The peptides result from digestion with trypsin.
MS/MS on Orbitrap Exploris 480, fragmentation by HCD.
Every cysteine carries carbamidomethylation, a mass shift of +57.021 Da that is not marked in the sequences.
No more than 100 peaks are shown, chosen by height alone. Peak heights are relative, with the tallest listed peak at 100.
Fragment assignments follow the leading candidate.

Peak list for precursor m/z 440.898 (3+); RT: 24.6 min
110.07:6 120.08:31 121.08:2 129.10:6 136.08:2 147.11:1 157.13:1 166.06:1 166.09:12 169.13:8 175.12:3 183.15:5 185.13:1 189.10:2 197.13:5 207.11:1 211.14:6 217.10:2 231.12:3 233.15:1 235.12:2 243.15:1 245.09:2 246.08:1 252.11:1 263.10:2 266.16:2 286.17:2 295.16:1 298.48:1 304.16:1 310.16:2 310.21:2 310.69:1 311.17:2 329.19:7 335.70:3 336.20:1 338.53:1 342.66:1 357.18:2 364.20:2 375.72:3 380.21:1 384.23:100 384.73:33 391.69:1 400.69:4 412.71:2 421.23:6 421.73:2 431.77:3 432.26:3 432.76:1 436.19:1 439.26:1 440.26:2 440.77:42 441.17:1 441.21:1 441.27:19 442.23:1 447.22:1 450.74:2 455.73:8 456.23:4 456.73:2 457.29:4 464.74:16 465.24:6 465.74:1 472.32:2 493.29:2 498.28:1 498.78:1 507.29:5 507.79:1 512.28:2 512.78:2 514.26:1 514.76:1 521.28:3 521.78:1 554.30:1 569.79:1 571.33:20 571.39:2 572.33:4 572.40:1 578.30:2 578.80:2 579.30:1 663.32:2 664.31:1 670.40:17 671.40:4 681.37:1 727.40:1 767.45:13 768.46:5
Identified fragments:
110.07: immonium H
120.08: immonium F
121.08: immonium F 13C
166.09: y1
263.10: y2-NH3
266.16: b2
364.20: b6++
380.21: b3
412.71: b7-NH3++
421.23: b7++
421.73: b7++ 13C
436.19: int PHNS
455.73: b8-H2O++
456.23: b8-H2O++ 13C
464.74: b8++
465.24: b8++ 13C
465.74: b8++ 13C2
493.29: b4
512.28: b9-H2O++
512.78: b9-H2O++ 13C
521.28: b9++
521.78: b9++ 13C
569.79: b10-NH3++
578.30: b10++
578.80: b10++ 13C
579.30: b10++ 13C2
663.32: int PHNSLN
727.40: b6
Possible identities:
1. KHNLPHNSLNF	99%
Intensity explained: 24%; Bonds covered: 8 of 10; Residues whose order the peaks leave open: K1-H2, P5-H6